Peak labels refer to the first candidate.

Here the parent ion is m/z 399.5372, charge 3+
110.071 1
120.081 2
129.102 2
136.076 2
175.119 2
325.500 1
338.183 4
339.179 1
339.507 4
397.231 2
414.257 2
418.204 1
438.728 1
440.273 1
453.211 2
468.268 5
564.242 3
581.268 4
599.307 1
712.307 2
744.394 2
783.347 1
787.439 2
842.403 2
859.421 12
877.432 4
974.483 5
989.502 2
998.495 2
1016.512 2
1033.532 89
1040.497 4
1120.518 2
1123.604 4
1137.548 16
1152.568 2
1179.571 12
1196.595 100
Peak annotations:
| m/z | ion |
|---|---|
| 338.183 | y2+ |
| 453.211 | y3+ |
| 581.268 | y4+ |
| 712.307 | y5+ |
| 783.347 | y6+ |
| 1040.497 | y8+ |
| 414.257 | b3+ |
| 744.394 | b6+ |
| 859.421 | b7+ |
| 564.242 | y4-NH3+ |
| 397.231 | b3-NH3+ |
| 468.268 | b4-NH3+ |
| 599.307 | b5-NH3+ |
| 842.403 | b7-NH3+ |
| 998.495 | b8-NH3+ |
| 1196.595 | prec+ |
| 136.076 | imm(Y) |
Ranking:
- RTRAMQDRY 99%
Molecular formula: C48H81N19O15S; Mass error: +1.5 ppm; Explained intensity: 49%; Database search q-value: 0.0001; Taxon: Homo sapiens; Observed mass: 1195.590 Da; Residues the ladder does not order: T2-R3, R8-Y9

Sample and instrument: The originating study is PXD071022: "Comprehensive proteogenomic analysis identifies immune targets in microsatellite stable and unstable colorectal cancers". The material is from Homo sapiens. Conditions of this sample: material: primary tumor tissue (colon); clinical group: colorectal adenocarcinoma; extract: HLA class I peptides (W6/32 immunoprecipitation). Enzyme: none (no digestion step). Which instrument? Orbitrap Ascend.